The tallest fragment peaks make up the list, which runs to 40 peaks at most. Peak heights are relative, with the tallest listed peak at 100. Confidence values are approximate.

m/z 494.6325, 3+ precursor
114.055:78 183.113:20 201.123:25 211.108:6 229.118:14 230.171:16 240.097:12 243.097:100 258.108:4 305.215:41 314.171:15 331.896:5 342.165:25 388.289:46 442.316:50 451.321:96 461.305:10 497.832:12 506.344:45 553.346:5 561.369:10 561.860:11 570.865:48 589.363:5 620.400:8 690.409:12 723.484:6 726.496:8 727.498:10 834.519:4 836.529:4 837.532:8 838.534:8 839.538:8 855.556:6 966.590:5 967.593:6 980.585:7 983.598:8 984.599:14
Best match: [Acetyl]-AEVEQK[TMTpro]K[TMTpro]
Match confidence: 99%
Molecular formula: C53[13C]14H114N12[15N]4O20
Monoisotopic mass: 1480.8746 Da
Bonds covered: 6 of 6
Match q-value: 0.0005
From protein: Small ribosomal subunit protein uS19 (RPS15, P62841)
Location: 2-8
Species: Homo sapiens
Neutral mass: 1480.876 Da
Peaks accounted for: 114.055 [b1], 201.123 [int EV-CO], 211.108 [int EV-H2O], 229.118 [int EV], 240.097 [int EQ-H2O], 243.097 [b2], 258.108 [int EQ], 305.215 [cleaved tag], 314.171 [a3], 342.165 [b3], 442.316 [y2 2+], 451.321 [y1], 497.832 [y3-NH3 2+], 506.344 [y3 2+], 561.369 [int QK[TMTpro]], 561.860 [y4-H2O 2+], 570.865 [y4 2+], 620.400 [y5 2+], 690.409 [int EQK[TMTpro]]

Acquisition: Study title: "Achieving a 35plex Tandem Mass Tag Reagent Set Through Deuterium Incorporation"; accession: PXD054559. Sample from Homo sapiens. For digestion, trypsin was used. These are HCD spectra.